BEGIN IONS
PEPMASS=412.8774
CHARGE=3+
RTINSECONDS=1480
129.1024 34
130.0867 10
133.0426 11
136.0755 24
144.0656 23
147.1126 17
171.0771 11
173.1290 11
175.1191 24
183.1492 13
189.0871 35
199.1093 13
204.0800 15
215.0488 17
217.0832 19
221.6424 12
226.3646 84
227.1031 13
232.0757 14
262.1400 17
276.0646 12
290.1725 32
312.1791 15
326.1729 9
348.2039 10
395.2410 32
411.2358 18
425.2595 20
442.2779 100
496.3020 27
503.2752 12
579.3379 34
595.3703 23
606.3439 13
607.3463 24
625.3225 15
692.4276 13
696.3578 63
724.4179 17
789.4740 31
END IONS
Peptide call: AC[Carbamidomethyl]DTPLHPLGR (confidence 99%)
Formula: C52H85N17O16S
Calculated mass: 1235.6081 Da
Precursor mass error: +1.8 ppm
Matched intensity: 36%
Bond coverage: 6 of 10
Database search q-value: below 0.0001
From protein: Alsin (ALS2, Q96Q42)
Residues: 1375-1385
Protein's organism: Homo sapiens
Measured neutral mass: 1235.610 Da
Fragment assignments: 175.12: y1, 442.28: y4, 221.64: y4++, 579.34: y5, 290.17: y5++, 692.43: y6, 789.47: y7, 395.24: y7++, 503.28: y9++, 232.08: b2, 204.08: a2, 348.20: int(PLH), 133.04: immonium C(cam)

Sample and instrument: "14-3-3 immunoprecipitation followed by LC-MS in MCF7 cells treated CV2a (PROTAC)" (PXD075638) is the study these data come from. Sample origin: Homo sapiens. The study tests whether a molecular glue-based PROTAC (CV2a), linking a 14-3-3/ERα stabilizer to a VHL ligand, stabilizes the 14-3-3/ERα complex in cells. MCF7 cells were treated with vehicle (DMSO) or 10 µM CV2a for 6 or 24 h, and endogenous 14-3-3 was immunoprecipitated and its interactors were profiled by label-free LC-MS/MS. Sample details: strain: MCF7; material: cells; extract: pan-14-3-3 immunoprecipitation. Digestion: trypsin. MS2 spectra: HCD, acquired on Orbitrap Exploris 480.